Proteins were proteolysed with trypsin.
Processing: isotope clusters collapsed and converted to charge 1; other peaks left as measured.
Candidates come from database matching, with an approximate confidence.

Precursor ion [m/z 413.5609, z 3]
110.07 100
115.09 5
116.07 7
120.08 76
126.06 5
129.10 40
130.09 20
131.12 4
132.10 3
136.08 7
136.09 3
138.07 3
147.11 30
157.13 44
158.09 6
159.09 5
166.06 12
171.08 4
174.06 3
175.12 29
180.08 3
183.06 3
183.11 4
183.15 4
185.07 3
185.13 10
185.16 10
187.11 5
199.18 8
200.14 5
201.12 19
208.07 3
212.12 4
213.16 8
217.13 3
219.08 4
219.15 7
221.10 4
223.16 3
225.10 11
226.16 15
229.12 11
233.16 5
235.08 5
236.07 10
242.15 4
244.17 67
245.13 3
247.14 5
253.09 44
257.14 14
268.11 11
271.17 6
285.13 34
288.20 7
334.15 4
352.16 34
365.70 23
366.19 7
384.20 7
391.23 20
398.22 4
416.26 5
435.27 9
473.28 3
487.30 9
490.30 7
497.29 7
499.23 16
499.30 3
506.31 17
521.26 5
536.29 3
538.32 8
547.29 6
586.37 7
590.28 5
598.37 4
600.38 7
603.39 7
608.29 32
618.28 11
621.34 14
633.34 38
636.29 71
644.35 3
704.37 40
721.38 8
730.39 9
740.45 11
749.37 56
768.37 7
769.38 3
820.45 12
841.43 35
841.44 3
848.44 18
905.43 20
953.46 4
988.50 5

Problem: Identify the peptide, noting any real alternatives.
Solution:
1) DHVFHLVFPK (0.99)

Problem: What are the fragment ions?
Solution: 147.11 is y1, 244.17 is y2, 391.23 is y3, 490.30 is y4, 603.39 is y5, 740.45 is y6, 253.09 is b2, 352.16 is b3, 499.23 is b4, 636.29 is b5, 749.37 is b6, 848.44 is b7, 129.10 is y1-H2O, 130.09 is y1-NH3, 226.16 is y2-H2O, 473.28 is y4-NH3, 235.08 is b2-H2O, 334.15 is b3-H2O, 618.28 is b5-H2O, 225.10 is a2, 608.29 is a5, 721.38 is a6, 820.45 is a7, 185.16 is int(LV-CO), 213.16 is int(LV), 217.13 is int(FP-CO), 245.13 is int(FP), 257.14 is int(FH-CO), 285.13 is int(FH), 384.20 is int(HVF), 398.22 is int(FHL), 497.29 is int(VFHL), 521.26 is int(HVFH), 110.07 is Imm-H, 120.08 is Imm-F

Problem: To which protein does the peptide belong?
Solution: Poly(A)-specific ribonuclease PARN isoform X1 (LOC118264646, A0A9R0E7Q0, Spodoptera frugiperda), residues 428 to 437; it is shared, with other genes numbering 1.